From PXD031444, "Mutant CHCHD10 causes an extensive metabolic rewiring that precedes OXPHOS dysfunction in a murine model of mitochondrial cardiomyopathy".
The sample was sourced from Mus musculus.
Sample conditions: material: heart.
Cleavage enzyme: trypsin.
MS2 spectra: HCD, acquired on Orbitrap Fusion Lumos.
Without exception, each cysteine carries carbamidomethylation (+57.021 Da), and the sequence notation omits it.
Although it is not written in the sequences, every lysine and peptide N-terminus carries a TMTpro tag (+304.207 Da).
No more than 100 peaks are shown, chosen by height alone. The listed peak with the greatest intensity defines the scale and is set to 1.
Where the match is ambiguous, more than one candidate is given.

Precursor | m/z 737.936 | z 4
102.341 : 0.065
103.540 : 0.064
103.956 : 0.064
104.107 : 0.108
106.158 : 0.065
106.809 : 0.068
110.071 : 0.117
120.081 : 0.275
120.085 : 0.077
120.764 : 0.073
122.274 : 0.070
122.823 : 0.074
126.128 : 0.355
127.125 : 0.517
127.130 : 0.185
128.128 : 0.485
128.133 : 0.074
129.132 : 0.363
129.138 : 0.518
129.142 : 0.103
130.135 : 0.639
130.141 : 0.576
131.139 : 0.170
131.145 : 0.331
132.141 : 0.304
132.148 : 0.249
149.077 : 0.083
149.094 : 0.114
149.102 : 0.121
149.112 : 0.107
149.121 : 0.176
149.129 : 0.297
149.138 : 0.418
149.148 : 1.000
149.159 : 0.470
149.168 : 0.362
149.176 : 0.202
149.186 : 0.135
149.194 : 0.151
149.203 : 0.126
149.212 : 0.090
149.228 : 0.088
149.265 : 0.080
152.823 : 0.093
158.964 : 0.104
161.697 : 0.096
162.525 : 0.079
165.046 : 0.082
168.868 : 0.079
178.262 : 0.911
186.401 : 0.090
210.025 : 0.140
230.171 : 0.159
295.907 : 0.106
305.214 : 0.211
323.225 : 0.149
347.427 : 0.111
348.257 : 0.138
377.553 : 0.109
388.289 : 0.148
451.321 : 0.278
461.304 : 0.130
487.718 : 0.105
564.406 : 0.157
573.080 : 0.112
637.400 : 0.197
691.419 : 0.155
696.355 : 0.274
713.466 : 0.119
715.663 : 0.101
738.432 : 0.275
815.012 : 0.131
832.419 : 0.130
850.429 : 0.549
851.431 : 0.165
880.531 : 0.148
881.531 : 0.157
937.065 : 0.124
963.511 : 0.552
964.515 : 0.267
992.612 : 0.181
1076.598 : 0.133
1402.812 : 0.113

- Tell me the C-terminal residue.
  Residue: lysine (K).

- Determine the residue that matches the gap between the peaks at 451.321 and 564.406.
  The gap comes to 113.085. The residue that fits is leucine or isoleucine (L/I), residue mass 113.084.

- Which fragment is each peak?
  451.321 y(1) +K
564.406 y(2) +L
992.612 y(6)
815.012 y(9)^2+ +GFK
880.531 y(10)^2+ +M
937.065 y(11)^2+ +L
696.355 b(3) +FDE
850.429 b(5) +PG
963.511 b(6) +L
1076.598 b(7) +I
832.419 b(5)-H2O
637.400 int. GFK
120.081 imm F
305.214 intact tag
126.128 reporter
127.125 reporter
127.130 reporter
128.128 reporter
128.133 reporter
129.132 reporter
129.138 reporter
129.142 reporter
130.135 reporter
130.141 reporter
131.139 reporter
131.145 reporter
132.141 reporter
132.148 reporter
851.431 b(5) isotope
964.515 b(6) isotope

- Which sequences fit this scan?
  FDEPGLILMGFKPTVMLK (0.99)

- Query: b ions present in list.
  b3, b5, b6 and b7.

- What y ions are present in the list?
  y1, y2, y6, y9, y10 and y11.

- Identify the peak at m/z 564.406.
  Ion y(2) is the peak at m/z 564.406: the last 2 residues (LK), charge 1+.

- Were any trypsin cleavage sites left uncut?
  None.